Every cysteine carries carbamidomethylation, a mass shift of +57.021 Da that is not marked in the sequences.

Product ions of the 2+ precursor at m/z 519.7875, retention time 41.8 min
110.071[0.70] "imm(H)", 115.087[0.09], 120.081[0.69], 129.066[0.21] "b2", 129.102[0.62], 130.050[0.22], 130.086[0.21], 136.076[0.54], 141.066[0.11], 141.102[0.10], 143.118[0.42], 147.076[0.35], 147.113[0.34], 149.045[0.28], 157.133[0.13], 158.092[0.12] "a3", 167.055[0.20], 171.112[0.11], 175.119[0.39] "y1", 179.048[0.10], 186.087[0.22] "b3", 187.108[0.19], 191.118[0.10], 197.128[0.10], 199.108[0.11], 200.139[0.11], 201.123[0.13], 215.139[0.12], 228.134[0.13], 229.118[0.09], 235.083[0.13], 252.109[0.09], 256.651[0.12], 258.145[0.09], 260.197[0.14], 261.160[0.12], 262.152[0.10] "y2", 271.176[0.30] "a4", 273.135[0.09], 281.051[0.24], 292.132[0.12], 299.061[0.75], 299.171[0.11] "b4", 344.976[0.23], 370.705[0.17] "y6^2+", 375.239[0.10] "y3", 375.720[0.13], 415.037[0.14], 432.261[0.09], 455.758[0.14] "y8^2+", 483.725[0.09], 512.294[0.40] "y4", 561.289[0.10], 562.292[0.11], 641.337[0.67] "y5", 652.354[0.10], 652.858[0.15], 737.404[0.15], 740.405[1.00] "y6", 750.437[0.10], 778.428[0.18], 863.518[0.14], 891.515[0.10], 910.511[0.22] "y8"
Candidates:
  GAGIVEHLSR | almost certain, 99%
Elemental formula: C44H75N15O14; Mass error: -1.3 ppm; Share of listed intensity explained: 34%; Backbone bonds with an ion: 8 of 9; From protein: Excitatory amino acid transporter 1 (SLC1A3, P46411); Protein positions: 490-499

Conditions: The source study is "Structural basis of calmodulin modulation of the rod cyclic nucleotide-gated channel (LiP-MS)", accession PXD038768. The sample originates from Bos taurus. Limited proteolysis coupled to mass spectrometry (LiP-MS) was used to map structural changes in the rod cyclic nucleotide-gated channel when it binds calmodulin, directly in native bovine rod outer segment membranes. Membrane suspensions were incubated with increasing amounts of calmodulin (0-3 ug) and briefly digested with proteinase K (LiP), or mock-treated with water as trypsin-only controls, in quadruplicates. Sample conditions: material: rod outer segment membranes. Proteins were subjected to digestion with trypsin. Tandem mass spectra were obtained on Orbitrap Exploris 480 by means of HCD fragmentation.